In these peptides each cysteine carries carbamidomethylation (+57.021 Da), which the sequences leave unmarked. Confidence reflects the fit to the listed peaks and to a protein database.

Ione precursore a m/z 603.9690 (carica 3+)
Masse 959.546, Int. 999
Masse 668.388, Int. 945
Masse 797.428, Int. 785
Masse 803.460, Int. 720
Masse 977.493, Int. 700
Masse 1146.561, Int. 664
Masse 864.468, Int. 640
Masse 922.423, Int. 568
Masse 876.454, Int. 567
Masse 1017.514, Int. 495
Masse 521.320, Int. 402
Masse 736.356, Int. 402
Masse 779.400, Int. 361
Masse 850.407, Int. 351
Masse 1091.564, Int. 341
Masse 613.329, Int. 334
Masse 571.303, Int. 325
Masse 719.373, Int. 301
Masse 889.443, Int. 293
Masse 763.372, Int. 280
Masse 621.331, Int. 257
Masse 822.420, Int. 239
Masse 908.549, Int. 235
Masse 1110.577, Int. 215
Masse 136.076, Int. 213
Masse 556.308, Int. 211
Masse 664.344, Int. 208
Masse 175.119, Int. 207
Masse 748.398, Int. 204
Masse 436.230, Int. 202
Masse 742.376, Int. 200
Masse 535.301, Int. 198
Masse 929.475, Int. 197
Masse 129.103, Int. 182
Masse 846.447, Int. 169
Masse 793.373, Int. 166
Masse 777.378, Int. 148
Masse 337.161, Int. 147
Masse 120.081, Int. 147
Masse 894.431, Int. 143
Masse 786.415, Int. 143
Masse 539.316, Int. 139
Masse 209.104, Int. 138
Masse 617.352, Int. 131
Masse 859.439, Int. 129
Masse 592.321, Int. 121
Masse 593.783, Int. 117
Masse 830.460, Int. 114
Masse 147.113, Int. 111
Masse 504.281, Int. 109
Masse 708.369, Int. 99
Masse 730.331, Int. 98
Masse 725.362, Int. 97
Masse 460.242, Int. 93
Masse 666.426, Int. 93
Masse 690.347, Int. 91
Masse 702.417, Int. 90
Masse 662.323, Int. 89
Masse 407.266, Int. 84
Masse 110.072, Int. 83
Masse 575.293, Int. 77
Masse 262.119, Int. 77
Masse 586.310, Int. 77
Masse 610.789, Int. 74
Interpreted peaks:
* 110.072 = immonium H
* 120.081 = immonium F
* 136.076 = immonium Y
* 175.119 = y1
* 209.104 = b2
* 337.161 = b3
* 436.230 = b4
* 521.320 = y4
* 535.301 = b5
* 664.344 = b6
* 668.388 = y5
* 793.373 = b7
* 797.428 = y6
* 850.407 = b8
* 1017.514 = y8
* 1146.561 = y9
What it could be:
1) AHQVVEEGYEFFAKR, 99%
Modified residues: none | Elemental formula: C83H120N22O24 | Calculated monoisotopic mass: 1808.8846 Da | Precursor mass error: +0.3 ppm | Bond coverage: 11 of 14 | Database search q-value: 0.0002 | Order not fixed by the main ion series: A1-H2, F12-K14

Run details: This sample is of Polytomella sp. SAG 198.80 origin. Sample conditions: strain: SAG 198.80; material: cells; medium: HAP medium with acetate (1 gC/L); time: exponential growth phase. The proteins were cleaved with trypsin. The peptides were measured on Q Exactive HF.